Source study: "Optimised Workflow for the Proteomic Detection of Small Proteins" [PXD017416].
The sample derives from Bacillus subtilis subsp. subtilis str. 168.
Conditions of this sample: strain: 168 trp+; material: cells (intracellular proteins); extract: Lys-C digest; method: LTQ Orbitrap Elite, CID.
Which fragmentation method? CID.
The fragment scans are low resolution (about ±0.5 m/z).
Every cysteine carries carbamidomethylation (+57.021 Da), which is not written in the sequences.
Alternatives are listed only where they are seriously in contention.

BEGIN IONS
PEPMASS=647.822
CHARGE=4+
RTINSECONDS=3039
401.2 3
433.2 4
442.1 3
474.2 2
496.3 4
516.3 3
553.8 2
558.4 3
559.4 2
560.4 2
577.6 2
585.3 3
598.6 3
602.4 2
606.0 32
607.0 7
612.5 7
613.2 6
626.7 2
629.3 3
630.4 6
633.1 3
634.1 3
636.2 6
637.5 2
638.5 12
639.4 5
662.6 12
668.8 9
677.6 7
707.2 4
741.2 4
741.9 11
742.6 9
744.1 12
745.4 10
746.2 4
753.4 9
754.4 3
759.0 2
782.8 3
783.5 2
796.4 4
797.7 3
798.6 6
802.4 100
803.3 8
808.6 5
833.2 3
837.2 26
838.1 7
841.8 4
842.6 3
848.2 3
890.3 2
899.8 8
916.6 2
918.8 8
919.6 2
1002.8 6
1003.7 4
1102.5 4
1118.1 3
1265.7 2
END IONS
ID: ALGIDDPAYGEYLGEFFAAERRK (confidence 99%)
PTMs: none | Elemental formula: C118H174N30O36 | Share of listed intensity explained: 53% | Bonds covered: 9 of 22 | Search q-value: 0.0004 | From protein: Phosphoserine phosphatase (serB, P94512) | Organism: Bacillus subtilis | Residues the ladder does not order: A1-L2, G3-I4, P7-A8, G14-K23
Matched peaks:
585.3 b6
606.0 y10(2+)
662.6 y11(2+)
668.8 y17(3+)
744.1 y12(2+)
745.4 y19(3+)
753.4 b8
754.4 b8 M+1
802.4 y21(3+)
808.6 y13(2+)
837.2 y14(2+)
916.6 b9
918.8 y15(2+)
1102.5 b11
1265.7 b12